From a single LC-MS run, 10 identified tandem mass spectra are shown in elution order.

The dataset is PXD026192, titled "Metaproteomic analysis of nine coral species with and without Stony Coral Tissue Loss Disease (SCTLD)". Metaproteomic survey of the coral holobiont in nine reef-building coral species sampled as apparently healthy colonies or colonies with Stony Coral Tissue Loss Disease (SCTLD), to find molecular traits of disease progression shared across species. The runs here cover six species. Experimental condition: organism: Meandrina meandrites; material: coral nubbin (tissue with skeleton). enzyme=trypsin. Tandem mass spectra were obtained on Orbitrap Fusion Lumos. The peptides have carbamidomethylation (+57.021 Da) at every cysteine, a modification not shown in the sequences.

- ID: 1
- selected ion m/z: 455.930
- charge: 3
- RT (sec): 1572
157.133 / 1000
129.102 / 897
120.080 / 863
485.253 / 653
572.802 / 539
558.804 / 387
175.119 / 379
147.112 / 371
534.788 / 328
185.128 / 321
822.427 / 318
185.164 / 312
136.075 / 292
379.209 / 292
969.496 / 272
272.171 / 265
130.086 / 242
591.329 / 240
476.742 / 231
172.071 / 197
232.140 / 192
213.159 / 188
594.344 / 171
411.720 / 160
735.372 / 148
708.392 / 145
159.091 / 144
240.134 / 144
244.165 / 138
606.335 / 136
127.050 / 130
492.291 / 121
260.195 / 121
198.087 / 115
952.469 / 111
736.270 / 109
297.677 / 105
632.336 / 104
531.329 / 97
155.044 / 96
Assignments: 175.119 is y_1+ +R, 272.171 is y_2+ +P, 594.344 is y_5+ +HGK, 297.677 is y_5++, 708.392 is y_6+ +N, 822.427 is y_7+ +N, 411.720 is y_7++, 969.496 is y_8+ +F, 485.253 is y_8++, 534.788 is y_9++ +V, 591.329 is y_10++ +L, 185.128 is b_2+ +AI, 952.469 is y_8-NH3+, 476.742 is y_8-NH3++, 157.133 is a_2+, 185.164 is int LV-CO, 213.159 is int LV, 120.080 is imm(F)
Putative peptide: AILVFNNHGKPR
Match confidence: confident
Not ruled out: none

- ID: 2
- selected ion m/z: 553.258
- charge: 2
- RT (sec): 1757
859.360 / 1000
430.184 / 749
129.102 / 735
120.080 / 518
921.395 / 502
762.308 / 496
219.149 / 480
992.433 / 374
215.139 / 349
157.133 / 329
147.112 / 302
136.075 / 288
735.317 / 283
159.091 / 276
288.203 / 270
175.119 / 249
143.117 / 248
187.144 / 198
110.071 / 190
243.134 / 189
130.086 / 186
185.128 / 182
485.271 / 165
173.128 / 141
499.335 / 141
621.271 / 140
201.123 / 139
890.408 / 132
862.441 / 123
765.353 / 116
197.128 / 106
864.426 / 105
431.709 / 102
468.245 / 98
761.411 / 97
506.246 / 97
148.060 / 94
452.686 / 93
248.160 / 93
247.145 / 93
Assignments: 147.112 is y_1+ +K, 248.160 is y_2+ +T, 506.246 is y_4+ +EE, 621.271 is y_5+ +D, 735.317 is y_6+ +N, 921.395 is y_7+ +W, 992.433 is y_8+ +A, 185.128 is b_2+ +IA, 129.102 is y_1-H2O+, 130.086 is y_1-NH3+, 452.686 is y_7-NH3++, 157.133 is a_2+, 159.091 is imm(W)
Putative peptide: IAWNDEETK
Match confidence: probable
Not ruled out: none

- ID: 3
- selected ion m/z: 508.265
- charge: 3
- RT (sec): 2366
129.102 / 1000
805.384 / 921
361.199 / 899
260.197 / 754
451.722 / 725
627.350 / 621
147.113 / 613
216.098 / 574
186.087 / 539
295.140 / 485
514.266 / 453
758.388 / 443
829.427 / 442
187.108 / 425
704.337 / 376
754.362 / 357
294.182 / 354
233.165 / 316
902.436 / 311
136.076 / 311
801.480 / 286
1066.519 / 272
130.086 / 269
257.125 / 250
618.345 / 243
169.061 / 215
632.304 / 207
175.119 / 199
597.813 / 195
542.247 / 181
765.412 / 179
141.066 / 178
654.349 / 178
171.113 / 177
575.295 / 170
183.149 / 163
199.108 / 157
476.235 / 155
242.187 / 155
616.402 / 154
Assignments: 147.113 is y_1+ +K, 260.197 is y_2+ +L, 618.345 is y_5+ +DKD, 765.412 is y_6+ +F, 1066.519 is y_8+ +DW, 597.813 is y_9++ +K, 654.349 is y_10++ +I, 216.098 is b_2+ +SQ, 758.388 is b_6+, 632.304 is b_10++, 129.102 is y_1-H2O+, 130.086 is y_1-NH3+, 242.187 is y_2-H2O+
Putative peptide: SQIKDWFDKDLK
Match confidence: probable
Not ruled out: none

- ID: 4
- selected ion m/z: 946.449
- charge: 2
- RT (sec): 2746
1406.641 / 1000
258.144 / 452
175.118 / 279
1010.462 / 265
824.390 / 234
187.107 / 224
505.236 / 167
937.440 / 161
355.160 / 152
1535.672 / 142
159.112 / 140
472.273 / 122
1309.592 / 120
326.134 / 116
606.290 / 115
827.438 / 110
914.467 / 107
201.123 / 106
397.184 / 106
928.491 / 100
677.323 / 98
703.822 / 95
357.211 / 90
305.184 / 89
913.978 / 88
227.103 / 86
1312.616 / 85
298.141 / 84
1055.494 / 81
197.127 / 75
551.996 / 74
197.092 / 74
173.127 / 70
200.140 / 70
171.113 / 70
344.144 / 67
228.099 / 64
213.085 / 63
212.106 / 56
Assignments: 175.118 is y_1+ +R, 505.236 is y_5+, 606.290 is y_6+ +T, 677.323 is y_7+ +A, 824.390 is y_8+ +F, 1010.462 is y_9+ +W, 1309.592 is y_12+ +GNQ, 1406.641 is y_13+ +P, 703.822 is y_13++, 1535.672 is y_14+ +E, 187.107 is b_2+ +SV, 258.144 is b_3+ +A, 357.211 is b_4+ +V, 159.112 is a_2+, 937.440 is precursor-H2O++, 171.113 is int VA, 227.103 is int EP, 397.184 is int PGNQ
Putative peptide: SVAVEPGNQWFATGSADR
Match confidence: confident
Not ruled out: none

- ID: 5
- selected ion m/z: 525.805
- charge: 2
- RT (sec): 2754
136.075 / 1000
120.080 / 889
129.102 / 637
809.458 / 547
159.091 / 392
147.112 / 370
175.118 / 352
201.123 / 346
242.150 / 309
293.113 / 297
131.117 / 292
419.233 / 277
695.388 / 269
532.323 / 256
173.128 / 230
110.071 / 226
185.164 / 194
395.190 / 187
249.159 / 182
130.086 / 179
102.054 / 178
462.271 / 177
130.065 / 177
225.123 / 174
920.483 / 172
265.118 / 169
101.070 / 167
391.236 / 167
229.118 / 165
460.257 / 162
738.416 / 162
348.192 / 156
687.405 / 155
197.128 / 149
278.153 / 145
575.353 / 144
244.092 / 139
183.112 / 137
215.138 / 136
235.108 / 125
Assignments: 147.112 is y_1+ +K, 278.153 is y_2+ +M, 391.236 is y_3+ +L, 462.271 is y_4+ +A, 575.353 is y_5+ +L, 738.416 is y_6+ +Y, 809.458 is y_7+ +A, 242.150 is b_2+ +LQ, 129.102 is y_1-H2O+, 130.086 is y_1-NH3+, 920.483 is y_8-NH3+, 225.123 is b_2-NH3+, 348.192 is int AYL, 101.070 is imm(Q), 136.075 is imm(Y)
Putative peptide: LQAYLALMK
Match confidence: confident
Not ruled out: none

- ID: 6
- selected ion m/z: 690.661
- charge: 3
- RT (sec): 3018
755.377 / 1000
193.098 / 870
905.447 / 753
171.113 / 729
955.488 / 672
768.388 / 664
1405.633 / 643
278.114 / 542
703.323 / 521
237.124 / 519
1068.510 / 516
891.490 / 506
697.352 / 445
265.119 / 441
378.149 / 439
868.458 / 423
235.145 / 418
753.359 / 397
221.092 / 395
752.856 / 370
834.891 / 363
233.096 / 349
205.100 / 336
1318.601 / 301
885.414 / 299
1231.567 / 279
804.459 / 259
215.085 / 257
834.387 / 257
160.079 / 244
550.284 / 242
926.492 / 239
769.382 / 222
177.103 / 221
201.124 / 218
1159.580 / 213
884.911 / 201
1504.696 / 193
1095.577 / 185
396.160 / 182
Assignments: 550.284 is y_5+, 697.352 is y_6+ +F, 768.388 is y_7+ +A, 905.447 is y_8+ +H, 1068.510 is y_9+ +Y, 1231.567 is y_10+ +Y, 1318.601 is y_11+ +S, 1405.633 is y_12+ +S, 703.323 is y_12++, 1504.696 is y_13+ +V, 752.856 is y_13++, 834.387 is y_14++ +Y, 884.911 is y_15++ +T, 171.113 is b_2+ +AV, 378.149 is int MTY-H2O, 396.160 is int MTY, 753.359 is y_13++ 13C, 834.891 is y_14++ 13C, 885.414 is y_15++ 13C
Putative peptide: AVMTYVSSYYHAFTSSQK
Match confidence: confident
Not ruled out: none

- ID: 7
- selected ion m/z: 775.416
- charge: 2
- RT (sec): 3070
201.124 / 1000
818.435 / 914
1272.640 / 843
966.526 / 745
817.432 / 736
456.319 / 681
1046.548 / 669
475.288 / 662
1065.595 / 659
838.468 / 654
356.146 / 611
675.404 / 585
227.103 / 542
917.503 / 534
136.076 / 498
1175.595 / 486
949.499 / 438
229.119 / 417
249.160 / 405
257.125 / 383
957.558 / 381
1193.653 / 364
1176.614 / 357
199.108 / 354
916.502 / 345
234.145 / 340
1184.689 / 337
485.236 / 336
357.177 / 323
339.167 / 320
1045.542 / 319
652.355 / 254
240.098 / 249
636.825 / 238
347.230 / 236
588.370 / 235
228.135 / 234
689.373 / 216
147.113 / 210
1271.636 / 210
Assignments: 147.113 is y_1+ +K, 456.319 is y_4+ +PVL, 957.558 is y_9+, 1184.689 is y_12+ +GGL, 1272.640 is b_13-H2O+
Putative peptide: FAM(ox)GGLTESLAPVLK
Match confidence: probable
Not ruled out: none
Another precursor seems to contribute: YLPEEVGAWTAGVR (2+, m/z 774.40): 689.373 is y_6+, 817.432 is y_8+, 916.502 is y_9+, 1045.542 is y_10+, 1271.636 is y_12+

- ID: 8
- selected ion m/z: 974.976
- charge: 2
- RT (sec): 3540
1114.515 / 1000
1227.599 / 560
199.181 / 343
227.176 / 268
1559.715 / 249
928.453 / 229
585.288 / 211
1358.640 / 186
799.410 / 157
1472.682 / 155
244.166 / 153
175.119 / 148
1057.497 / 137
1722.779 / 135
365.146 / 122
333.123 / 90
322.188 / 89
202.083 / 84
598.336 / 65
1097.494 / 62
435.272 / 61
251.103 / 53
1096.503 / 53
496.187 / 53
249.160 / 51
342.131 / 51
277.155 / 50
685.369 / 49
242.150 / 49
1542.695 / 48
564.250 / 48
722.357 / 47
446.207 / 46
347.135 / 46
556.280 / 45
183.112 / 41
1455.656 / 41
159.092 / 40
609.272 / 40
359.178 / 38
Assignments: 175.119 is y_1+ +R, 322.188 is y_2+ +F, 435.272 is y_3+ +L, 598.336 is y_4+ +Y, 685.369 is y_5+ +S, 799.410 is y_6+ +N, 928.453 is y_7+ +E, 1057.497 is y_8+ +E, 1114.515 is y_9+ +G, 1227.599 is y_10+ +I, 1358.640 is y_11+ +M, 1472.682 is y_12+ +N, 1559.715 is y_13+ +S, 1722.779 is y_14+ +Y, 227.176 is b_2+ +IL, 722.357 is b_6+, 1096.503 is y_9-H2O+, 1097.494 is y_9-NH3+, 1455.656 is y_12-NH3+, 1542.695 is y_13-NH3+, 199.181 is a_2+, 202.083 is int SN, 249.160 is int LY-CO, 251.103 is int YS, 277.155 is int LY, 333.123 is int SNM, 347.135 is int YSN-H2O, 365.146 is int YSN, 446.207 is int SNMI, 496.187 is int YSNM
Putative peptide: ILYSNMIGEENSYLFR
Match confidence: confident
Not ruled out: none

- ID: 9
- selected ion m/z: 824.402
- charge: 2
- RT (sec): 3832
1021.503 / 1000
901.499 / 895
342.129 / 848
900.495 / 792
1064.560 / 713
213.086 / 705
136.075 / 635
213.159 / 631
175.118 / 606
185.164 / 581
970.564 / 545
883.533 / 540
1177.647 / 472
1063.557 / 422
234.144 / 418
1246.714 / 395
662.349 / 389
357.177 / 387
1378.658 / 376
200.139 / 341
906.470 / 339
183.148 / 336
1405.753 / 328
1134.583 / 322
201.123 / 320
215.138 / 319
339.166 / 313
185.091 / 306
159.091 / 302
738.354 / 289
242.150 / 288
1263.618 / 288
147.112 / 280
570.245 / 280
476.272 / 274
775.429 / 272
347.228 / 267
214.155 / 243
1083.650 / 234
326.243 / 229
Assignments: 147.112 is y_1+ +K, 234.144 is y_2+ +S, 347.228 is y_3+ +L, 476.272 is y_4+ +E, 662.349 is y_5+ +W, 775.429 is y_6+ +L, 906.470 is y_7+ +M, 1021.503 is y_8+ +D, 1134.583 is y_9+ +I, 1263.618 is y_10+ +E, 1378.658 is y_11+ +D, 738.354 is y_12++ +P, 242.150 is a_3+, 342.129 is int PDE, 159.091 is imm(W)
Putative peptide: ATPDEIDMLWELSK
Match confidence: confident
Not ruled out: none

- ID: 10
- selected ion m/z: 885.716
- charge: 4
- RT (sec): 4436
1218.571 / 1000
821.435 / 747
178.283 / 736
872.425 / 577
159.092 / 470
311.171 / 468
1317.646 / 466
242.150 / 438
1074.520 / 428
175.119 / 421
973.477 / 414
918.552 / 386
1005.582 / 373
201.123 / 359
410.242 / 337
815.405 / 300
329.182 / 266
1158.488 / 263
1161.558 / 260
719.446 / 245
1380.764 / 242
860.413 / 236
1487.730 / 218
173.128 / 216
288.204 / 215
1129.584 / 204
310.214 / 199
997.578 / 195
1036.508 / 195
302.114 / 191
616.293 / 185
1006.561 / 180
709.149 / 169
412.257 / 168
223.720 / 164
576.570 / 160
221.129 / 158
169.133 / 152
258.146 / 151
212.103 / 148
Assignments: 175.119 is y_1+ +R, 288.204 is y_2+ +I, 815.405 is y_6+, 872.425 is y_7+ +G, 973.477 is y_8+ +T, 1074.520 is y_9+ +T, 1161.558 is y_10+ +S, 1218.571 is y_11+ +G, 1317.646 is y_12+ +V, 242.150 is b_2+ +IQ, 329.182 is b_3+ +S, 311.171 is b_3-H2O+, 410.242 is b_4-H2O+, 719.446 is b_7-H2O+, 310.214 is int VPL
Putative peptide: IQSVPLVIGQFLEAVDQNTGIVGSTTGSNYYIR
Match confidence: probable
Not ruled out: none